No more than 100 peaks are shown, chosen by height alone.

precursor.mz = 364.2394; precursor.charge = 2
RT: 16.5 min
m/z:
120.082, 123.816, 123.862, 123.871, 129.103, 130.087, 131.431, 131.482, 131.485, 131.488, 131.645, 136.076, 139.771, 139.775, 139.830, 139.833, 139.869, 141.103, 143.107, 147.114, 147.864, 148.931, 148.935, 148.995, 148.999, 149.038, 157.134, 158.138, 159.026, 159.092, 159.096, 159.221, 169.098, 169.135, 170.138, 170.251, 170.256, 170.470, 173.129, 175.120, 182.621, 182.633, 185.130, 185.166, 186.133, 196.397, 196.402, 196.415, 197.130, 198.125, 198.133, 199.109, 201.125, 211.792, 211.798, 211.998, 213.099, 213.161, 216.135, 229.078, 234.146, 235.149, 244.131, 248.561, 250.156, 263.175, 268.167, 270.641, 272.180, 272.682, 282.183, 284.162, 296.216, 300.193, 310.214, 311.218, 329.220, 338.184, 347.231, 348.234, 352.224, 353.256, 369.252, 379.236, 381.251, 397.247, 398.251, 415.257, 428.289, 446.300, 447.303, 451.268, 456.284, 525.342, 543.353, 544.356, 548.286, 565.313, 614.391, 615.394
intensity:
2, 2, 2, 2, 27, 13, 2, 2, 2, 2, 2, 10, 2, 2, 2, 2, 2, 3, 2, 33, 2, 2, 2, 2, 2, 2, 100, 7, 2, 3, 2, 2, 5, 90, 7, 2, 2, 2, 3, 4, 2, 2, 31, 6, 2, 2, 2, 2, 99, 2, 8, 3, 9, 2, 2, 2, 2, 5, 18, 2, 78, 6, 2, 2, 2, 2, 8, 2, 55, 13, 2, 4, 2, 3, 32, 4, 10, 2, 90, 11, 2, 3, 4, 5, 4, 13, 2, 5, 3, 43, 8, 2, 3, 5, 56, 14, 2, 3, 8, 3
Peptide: LAPVLSK
Estimated probability: 99%
Modified residues: none; Calculated mass: 726.4640 Da; Error: +0.4 ppm; Cleavages seen: 6 of 6; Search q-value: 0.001; Measured neutral mass: 726.464 Da
Ions assigned: 157.134 (a2) | 197.130 (internal PV) | 169.135 (internal PV-CO) | 347.231 (y3) | 234.146 (y2) | 543.353 (y5) | 272.180 (y5++) | 446.300 (y4) | 147.114 (y1) | 310.214 (internal PVL) | 185.130 (b2) | 129.103 (y1-H2O) | 216.135 (y2-H2O) | 544.356 (y5 M+1) | 130.087 (y1-NH3) | 397.247 (internal PVLS) | 272.682 (y5++ M+1) | 348.234 (y3 M+1) | 329.220 (y3-H2O) | 201.125 (internal LS) | 447.303 (y4 M+1) | 614.391 (y6) | 198.133 (internal PV M+1) | 268.167 (internal APV) | 158.138 (a2 M+1) | 170.138 (internal PV-CO M+1) | 185.166 (internal VL-CO) | 235.149 (y2 M+1) | 213.161 (internal VL) | 169.098 (internal AP) | 525.342 (y5-H2O) | 311.218 (internal PVL M+1) | 381.251 (b4) | 173.129 (internal LS-CO) | 300.193 (internal VLS) | 615.394 (y6 M+1) | 141.103 (internal AP-CO) | 353.256 (a4) | 428.289 (y4-H2O) | 398.251 (internal PVLS M+1) | 186.133 (b2 M+1) | 263.175 (y5-H2O++) | 282.183 (b3)

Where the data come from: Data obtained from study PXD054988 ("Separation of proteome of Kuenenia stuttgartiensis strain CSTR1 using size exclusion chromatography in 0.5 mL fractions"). This one is from Candidatus Kuenenia stuttgartensis. French press lysis, SEC (Superdex 200, 100 mM ammonium bicarbonate), GAPDH internal standard, DTT/IAA, trypsin digestion, C18 desalting, nano-LC-MS/MS on Orbitrap Fusion, 60 min gradient. Sample conditions: run type: fraction series; strain: CSTR1; material: cell extract; extract: size exclusion fraction F17 (0.5 mL); fraction: F17. For digestion, trypsin was used. The instrument in this experiment was Orbitrap Fusion; ions were fragmented by HCD.